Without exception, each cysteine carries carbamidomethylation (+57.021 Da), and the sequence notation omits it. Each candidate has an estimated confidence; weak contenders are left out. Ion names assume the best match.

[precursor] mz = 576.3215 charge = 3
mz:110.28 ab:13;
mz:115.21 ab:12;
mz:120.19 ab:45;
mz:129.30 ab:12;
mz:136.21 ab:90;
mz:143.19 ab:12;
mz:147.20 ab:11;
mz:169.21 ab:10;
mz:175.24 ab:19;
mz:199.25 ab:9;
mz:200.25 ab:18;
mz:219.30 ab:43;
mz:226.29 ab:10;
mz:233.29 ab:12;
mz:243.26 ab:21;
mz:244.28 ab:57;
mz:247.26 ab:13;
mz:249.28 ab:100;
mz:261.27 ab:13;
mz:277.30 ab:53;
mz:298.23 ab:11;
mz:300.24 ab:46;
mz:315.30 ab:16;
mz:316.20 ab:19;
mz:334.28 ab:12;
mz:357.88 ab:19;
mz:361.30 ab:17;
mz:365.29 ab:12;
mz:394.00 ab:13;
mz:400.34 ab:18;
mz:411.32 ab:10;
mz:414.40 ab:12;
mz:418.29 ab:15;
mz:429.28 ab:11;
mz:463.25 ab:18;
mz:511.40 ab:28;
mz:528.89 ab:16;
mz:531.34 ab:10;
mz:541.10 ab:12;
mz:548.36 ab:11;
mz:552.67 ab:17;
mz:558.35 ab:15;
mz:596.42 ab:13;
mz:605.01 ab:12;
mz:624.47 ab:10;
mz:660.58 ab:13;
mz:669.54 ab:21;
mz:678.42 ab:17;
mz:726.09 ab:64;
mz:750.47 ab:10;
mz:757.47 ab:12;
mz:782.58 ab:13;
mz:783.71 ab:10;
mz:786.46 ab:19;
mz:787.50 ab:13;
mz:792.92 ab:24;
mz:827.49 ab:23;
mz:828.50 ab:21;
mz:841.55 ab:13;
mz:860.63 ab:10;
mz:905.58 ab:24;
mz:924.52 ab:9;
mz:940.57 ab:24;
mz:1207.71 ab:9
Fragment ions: 147.20 [y1] | 244.28 [y2] | 315.30 [y3] | 414.40 [y4] | 511.40 [y5] | 624.47 [y6] | 860.63 [y8] | 541.10 [y10^2] | 361.30 [y10^3] | 605.01 [y11^2] | 669.54 [y12^2] | 726.09 [y13^2] | 277.30 [b2] | 552.67 [b9^2] | 226.29 [y2-H2O] | 298.23 [y3-NH3] | 249.28 [a2] | 110.28 [imm H] | 136.21 [imm Y]
Peptide call: YLLEQGYHVIPVAPK
Conf.: 99%
Modifications: none
Formula: C83H127N19O21
Theoretical neutral mass: 1725.9454 Da
Intensity explained: 43%
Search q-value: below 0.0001
Precursor neutral mass: 1725.943 Da
Order taken from the database: Y1-L2, G6-Y7, H8-V9

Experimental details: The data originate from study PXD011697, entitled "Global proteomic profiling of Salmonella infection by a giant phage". Conditions of this sample: organism: Salmonella enterica serovar Typhimurium; material: cells; medium: M9CA medium with glucose. Enzyme: trypsin. The mass spectrometer was Orbitrap Fusion Lumos. The fragment scans are low resolution (about ±0.5 m/z).